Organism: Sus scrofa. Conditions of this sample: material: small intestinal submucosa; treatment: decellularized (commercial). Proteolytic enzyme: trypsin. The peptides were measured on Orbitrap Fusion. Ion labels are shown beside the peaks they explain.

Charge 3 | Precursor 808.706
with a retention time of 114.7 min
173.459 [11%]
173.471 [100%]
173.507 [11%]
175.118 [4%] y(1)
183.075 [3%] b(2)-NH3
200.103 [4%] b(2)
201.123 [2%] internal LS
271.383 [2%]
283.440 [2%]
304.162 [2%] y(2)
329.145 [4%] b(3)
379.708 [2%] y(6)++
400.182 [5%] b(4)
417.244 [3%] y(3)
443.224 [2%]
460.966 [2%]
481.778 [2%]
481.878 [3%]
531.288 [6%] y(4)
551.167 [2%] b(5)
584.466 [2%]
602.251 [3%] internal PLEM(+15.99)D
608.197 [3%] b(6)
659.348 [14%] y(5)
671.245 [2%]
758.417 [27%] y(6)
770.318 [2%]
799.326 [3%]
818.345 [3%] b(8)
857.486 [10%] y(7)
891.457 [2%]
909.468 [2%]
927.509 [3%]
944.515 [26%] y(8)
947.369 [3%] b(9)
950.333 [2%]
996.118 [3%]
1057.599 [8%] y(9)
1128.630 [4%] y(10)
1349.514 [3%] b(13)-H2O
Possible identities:
1) AQEAC(+47.98)GPLEM(+15.99)DSALSVVQNLER, fairly high
Mods: trioxidation on C5 and oxidation on M10
Molecular formula: C97H162N28O40S2
Bonds covered: 17 of 21
Measured neutral mass: 2423.096 Da
Order not fixed by the main ion series: A1-Q2, P7-L8, M10-S12